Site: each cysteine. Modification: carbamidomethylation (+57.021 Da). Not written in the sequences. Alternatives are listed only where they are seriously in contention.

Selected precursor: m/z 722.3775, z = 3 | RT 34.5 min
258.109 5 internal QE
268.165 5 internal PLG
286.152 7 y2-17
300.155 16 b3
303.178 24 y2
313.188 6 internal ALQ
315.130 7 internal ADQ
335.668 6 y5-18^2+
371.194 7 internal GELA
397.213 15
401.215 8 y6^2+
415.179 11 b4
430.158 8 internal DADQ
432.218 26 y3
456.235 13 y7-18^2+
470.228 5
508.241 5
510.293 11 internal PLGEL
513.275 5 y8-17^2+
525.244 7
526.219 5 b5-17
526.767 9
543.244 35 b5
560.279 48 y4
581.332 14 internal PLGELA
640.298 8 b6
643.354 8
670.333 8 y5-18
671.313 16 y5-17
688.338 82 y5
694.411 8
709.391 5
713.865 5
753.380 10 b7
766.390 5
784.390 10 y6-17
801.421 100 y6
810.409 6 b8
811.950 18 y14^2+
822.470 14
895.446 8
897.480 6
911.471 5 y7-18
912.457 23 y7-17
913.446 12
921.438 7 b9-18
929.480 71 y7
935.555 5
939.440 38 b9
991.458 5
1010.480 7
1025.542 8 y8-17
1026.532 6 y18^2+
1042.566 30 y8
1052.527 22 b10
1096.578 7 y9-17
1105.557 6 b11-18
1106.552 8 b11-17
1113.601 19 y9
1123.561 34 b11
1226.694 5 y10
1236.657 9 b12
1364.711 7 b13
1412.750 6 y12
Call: LDADQPLGELALQLQQEQR, probability 0.99
Modifications: none
Calculated mass: 2164.1124 Da
Backbone bonds with an ion: 16 of 18
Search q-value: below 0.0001
Source protein: Non-ribosomal peptide synthase (MXAN_4598, Q1D3K7)
Protein positions: 303-321

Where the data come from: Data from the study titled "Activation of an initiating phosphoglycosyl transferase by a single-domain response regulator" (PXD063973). The material is from Myxococcus xanthus DK 1622. Conditions of this sample: strain: DK1622 background; material: cells. The digest was prepared with trypsin. Precursors were fragmented using HCD; instrument: Orbitrap Exploris 480.